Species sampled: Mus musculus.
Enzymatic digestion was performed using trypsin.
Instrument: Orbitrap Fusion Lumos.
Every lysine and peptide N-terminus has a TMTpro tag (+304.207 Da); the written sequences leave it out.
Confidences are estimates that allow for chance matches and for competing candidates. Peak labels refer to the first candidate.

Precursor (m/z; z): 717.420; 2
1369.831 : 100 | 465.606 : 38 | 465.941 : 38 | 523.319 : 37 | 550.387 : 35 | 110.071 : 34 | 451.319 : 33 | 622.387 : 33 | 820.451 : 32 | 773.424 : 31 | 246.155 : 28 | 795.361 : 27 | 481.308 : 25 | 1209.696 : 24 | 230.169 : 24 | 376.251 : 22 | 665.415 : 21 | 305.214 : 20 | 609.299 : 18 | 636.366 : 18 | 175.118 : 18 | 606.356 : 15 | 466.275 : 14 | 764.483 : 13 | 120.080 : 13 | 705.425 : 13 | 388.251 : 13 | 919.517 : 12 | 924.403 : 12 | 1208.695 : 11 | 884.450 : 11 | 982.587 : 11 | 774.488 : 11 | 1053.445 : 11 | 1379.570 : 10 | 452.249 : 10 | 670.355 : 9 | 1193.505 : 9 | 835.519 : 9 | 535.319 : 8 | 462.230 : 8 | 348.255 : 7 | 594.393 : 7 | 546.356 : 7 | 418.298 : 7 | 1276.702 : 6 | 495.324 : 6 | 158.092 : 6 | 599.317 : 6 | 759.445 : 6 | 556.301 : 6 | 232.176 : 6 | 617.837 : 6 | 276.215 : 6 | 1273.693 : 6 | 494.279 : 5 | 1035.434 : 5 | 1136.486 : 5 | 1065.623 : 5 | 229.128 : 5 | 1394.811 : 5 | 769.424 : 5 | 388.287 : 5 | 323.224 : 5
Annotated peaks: 451.319 y1, 550.387 y2, 665.415 y3, 764.483 y4, 835.519 y5, 982.587 y6, 452.249 b1, 599.317 b2, 670.355 b3, 769.424 b4, 884.450 b5, 535.319 b2-CH4SO, 606.356 b3-CH4SO, 705.425 b4-CH4SO, 820.451 b5-CH4SO, 919.517 b6-CH4SO, 120.080 Imm-F, 305.214 intact tag
Putative peptide: M[+15.9949]FAVDVK - very high
Formula: C53[13C]14H110N10[15N]4O17S
Share of listed intensity explained: 27%
Observed mass: 1432.825 Da